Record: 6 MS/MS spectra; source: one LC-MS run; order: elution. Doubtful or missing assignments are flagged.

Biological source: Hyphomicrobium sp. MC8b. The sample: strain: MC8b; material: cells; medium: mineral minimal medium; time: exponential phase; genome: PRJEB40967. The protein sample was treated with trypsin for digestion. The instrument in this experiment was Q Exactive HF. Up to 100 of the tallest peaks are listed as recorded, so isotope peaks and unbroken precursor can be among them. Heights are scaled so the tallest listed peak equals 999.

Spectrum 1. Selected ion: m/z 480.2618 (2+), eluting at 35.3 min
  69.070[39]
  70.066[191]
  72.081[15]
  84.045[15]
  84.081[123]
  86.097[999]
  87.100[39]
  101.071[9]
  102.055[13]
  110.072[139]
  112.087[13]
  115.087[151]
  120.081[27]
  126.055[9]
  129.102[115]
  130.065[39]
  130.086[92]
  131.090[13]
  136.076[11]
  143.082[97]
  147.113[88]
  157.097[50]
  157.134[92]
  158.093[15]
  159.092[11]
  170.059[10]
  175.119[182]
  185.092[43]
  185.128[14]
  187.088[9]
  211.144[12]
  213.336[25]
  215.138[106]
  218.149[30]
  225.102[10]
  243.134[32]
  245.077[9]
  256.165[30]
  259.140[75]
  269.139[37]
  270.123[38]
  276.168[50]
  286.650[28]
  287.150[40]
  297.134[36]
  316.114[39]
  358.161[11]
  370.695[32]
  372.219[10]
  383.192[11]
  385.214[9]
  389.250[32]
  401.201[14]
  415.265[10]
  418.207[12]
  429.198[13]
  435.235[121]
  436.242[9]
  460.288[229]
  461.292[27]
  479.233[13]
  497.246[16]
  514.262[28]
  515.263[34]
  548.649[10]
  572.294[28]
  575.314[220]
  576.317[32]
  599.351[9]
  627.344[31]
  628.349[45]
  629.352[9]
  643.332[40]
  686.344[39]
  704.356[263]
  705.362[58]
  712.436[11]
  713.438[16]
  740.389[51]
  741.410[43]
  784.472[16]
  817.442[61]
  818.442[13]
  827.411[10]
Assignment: AALELSEAR
Confidence in the match: 0.55
Lower-ranked matches: none
Measured neutral mass: 958.509 Da
Assigned peaks: 86.10 -> imm L/I, 704.36 -> y6, 575.31 -> y5, 175.12 -> y1, 115.09 -> a2, 215.14 -> internal LE-CO, 143.08 -> b2, 157.13 -> internal AL-CO, 817.44 -> y7, 705.36 -> y6 iso1, 686.34 -> y6-H2O, 87.10 -> imm L/I iso1, 576.32 -> y5 iso1, 243.13 -> internal LE, 256.17 -> b3, 84.05 -> imm E-H2O, 158.09 -> y1-NH3, 401.20 -> internal LSEA, 185.13 -> internal AL, 112.09 -> imm R-NH3, 818.44 -> y7 iso1, 102.06 -> imm E

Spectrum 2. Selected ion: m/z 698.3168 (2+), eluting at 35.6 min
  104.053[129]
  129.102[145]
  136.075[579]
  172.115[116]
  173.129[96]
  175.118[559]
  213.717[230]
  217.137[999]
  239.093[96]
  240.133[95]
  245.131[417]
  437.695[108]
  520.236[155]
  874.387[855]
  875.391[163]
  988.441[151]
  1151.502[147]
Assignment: MLYNPQETEDR
Confidence in the match: 0.85
Lower-ranked matches: none
Mods: none | Chemical formula: C58H90N16O22S | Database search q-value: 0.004 | Measured neutral mass: 1394.619 Da
Assigned peaks: 217.14 -> a2, 874.39 -> y7, 136.08 -> imm Y, 175.12 -> y1, 245.13 -> b2, 875.39 -> y7 iso1, 520.24 -> y4, 988.44 -> y8, 1151.50 -> y9, 104.05 -> imm M, 437.70 -> y7^2+

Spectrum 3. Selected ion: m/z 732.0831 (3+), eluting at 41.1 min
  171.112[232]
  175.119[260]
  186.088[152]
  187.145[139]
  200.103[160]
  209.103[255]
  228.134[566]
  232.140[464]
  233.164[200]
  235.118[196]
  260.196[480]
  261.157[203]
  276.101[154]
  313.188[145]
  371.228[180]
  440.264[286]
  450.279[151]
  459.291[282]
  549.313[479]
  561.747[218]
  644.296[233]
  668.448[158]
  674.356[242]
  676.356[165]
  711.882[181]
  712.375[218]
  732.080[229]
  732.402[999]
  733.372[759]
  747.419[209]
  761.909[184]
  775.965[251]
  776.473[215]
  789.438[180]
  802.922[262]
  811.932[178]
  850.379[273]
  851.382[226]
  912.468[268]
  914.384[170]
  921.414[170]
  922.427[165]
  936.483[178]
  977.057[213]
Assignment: no confident match
Measured neutral mass: 2193.227 Da

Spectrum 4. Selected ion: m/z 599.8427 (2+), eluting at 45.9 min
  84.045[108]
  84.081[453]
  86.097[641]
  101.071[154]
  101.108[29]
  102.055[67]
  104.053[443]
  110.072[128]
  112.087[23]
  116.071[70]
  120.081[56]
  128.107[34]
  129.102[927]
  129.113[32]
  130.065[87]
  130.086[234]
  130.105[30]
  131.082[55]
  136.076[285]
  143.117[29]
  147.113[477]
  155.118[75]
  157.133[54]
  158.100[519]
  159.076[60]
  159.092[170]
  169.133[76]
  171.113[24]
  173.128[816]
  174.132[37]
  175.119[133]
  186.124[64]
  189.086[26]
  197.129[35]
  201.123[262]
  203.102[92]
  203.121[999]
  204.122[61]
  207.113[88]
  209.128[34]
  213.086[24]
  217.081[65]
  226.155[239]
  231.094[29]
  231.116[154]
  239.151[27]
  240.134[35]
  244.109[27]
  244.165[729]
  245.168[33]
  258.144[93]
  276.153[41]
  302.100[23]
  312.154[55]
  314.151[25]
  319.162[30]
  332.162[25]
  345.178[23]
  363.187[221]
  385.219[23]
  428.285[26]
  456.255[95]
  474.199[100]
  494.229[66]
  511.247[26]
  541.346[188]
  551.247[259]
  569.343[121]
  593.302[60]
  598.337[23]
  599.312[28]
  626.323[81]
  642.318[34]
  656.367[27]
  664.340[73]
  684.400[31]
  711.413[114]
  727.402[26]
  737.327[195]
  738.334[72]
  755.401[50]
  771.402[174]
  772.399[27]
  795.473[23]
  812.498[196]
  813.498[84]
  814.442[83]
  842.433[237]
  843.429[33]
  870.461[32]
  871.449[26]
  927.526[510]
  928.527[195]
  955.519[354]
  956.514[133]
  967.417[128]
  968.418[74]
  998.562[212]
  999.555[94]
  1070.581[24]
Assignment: TVADLRDALPK
Confidence in the match: 0.80
Lower-ranked matches: SIADLRDALPK, probability 0.15
More than one sequence is compatible with the scan.
Measured neutral mass: 1197.671 Da
Assigned peaks, assuming the first: 129.10 -> y1-H2O, 173.13 -> a2, 244.17 -> y2, 86.10 -> imm L/I, 927.53 -> y8, 147.11 -> y1, 84.08 -> imm K-NH3, 955.52 -> b9, 201.12 -> b2, 226.16 -> y2-H2O, 842.43 -> b8, 130.09 -> y1-NH3, 998.56 -> y9, 812.50 -> y7, 928.53 -> y8 iso1, 771.40 -> b7, 956.51 -> b9 iso1, 456.26 -> internal ADLR, 813.50 -> y7 iso1, 814.44 -> a8, 174.13 -> a2 iso1, 245.17 -> y2 iso1, 843.43 -> b8 iso1, 129.11 -> imm R, 101.11 -> imm K, 656.37 -> b6, 772.40 -> b7 iso1, 428.29 -> y4, 795.47 -> y7-NH3, 385.22 -> internal DLR, 112.09 -> imm R-NH3

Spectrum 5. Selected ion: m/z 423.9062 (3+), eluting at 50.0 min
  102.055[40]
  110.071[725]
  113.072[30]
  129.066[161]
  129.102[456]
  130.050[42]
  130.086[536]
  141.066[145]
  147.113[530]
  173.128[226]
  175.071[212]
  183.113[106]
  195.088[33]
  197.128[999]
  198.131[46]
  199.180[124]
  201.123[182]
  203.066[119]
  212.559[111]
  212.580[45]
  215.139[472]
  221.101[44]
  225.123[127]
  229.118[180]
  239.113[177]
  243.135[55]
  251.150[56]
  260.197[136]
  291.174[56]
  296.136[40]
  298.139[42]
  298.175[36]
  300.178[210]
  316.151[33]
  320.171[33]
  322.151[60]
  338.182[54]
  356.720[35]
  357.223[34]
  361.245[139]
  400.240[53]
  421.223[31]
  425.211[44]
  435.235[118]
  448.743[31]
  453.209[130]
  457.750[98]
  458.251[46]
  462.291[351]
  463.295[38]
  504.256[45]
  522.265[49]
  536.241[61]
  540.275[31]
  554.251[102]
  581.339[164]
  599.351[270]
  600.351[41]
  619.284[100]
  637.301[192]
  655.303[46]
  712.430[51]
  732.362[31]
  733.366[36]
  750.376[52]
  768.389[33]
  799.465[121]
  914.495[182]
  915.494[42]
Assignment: no peptide assigned
Measured neutral mass: 1268.697 Da

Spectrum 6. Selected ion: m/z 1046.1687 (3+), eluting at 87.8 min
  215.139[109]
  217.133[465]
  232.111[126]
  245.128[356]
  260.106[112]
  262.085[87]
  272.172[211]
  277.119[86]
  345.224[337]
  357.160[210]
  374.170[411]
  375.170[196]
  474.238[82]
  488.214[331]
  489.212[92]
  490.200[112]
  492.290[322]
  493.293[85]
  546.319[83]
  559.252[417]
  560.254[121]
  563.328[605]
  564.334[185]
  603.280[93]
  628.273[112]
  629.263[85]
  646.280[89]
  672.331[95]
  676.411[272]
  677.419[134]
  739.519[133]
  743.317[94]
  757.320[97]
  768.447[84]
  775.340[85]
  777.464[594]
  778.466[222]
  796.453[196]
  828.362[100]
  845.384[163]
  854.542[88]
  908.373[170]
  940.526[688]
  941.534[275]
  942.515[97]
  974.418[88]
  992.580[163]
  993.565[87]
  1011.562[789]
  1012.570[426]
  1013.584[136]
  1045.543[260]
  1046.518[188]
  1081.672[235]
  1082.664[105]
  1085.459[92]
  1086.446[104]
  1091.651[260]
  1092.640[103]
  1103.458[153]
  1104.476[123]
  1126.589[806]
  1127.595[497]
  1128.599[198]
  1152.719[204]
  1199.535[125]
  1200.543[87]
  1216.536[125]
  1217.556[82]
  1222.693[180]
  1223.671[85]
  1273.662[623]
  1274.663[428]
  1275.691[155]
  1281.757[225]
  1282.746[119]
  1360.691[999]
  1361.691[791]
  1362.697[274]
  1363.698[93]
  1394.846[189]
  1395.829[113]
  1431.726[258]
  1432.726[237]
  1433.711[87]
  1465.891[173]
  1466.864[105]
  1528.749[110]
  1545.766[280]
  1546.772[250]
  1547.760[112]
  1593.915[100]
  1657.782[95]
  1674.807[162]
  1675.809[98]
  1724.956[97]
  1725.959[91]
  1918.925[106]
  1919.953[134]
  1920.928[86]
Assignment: unassigned
Measured neutral mass: 3135.484 Da